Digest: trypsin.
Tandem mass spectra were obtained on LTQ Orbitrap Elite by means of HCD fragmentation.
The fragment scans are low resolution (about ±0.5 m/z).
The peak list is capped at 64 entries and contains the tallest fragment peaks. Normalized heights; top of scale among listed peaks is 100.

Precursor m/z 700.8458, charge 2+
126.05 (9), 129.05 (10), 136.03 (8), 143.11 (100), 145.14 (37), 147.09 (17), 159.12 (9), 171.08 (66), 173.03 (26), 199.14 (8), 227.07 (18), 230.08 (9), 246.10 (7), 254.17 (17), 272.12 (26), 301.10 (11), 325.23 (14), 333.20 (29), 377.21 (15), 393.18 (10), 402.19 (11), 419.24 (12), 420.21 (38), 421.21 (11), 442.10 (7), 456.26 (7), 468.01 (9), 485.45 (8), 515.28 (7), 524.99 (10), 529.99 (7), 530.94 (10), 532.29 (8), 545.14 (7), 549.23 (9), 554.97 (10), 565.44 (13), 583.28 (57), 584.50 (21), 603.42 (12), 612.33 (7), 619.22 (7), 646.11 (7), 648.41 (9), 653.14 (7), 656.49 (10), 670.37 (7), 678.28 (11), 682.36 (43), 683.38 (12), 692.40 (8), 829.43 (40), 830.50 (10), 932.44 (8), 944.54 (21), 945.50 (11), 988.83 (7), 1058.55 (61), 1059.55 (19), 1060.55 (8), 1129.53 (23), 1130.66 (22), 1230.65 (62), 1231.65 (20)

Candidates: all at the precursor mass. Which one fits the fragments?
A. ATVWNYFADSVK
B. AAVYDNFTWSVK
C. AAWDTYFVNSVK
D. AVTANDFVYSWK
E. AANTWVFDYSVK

Which one? D, AVTANDFVYSWK. Matched b and y fragment ions: 8 for A, 4 for B, 5 for C, 14 for D and 4 for E.

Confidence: 99%
Ion assignments:
y1-H2O: 129.05
imm Y: 136.03
a2: 143.11
y1: 147.09
imm W: 159.12
b2: 171.08
b3-H2O: 254.17
b3: 272.12
b4-H2O: 325.23
y2: 333.20
y3-H2O: 402.19
y3: 420.21
y3 isotope: 421.21
y8^2: 529.99
y9^2: 565.44
y4: 583.28
y11-H2O^2: 656.49
y5: 682.36
y5 isotope: 683.38
y6: 829.43
y6 isotope: 830.50
y7: 944.54
y7 isotope: 945.50
y8: 1058.55
y8 isotope: 1059.55
y9: 1129.53
y10: 1230.65
y10 isotope: 1231.65